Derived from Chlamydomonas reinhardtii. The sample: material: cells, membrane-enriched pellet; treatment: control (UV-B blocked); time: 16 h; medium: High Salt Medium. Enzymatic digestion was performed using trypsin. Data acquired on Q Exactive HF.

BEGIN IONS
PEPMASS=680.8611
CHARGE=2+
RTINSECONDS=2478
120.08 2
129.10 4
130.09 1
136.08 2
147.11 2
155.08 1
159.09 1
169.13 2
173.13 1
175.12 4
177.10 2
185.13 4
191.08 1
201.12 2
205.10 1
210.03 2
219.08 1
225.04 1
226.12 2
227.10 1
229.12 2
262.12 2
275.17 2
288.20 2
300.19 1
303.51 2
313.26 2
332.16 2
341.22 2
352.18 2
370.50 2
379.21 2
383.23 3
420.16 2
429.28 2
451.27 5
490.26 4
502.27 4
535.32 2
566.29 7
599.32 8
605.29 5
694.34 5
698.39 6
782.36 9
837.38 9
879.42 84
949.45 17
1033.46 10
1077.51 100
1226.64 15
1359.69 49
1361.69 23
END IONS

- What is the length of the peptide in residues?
  12 residues in total.

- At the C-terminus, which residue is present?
  R (arginine).

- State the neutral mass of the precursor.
  Applying (m/z − 1.00728) × 2 yields 1359.708 Da.

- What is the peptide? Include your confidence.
  - LAVPTPESDYLR	0.99

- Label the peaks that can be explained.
  * 1077.51 = y_9
* 879.42 = y_7
* 782.36 = y_6
* 566.29 = y_4
* 451.27 = y_3
* 185.13 = b_2
* 175.12 = y_1
* 136.08 = immonium Y
* 288.20 = y_2
* 227.10 = internal PE
Further peaks fit a co-eluting peptide: M[Oxidation]ALGLPVAAVM[Oxidation]NC[Carbamidomethyl]ADNTGAK, 3+, precursor 679.32. Ions: y_1 147.11, b_2 219.08, y_3 275.17, b_3 332.16, y_5 490.26, b_5 502.27, b_6 599.32, y_6 605.29, b_7 698.39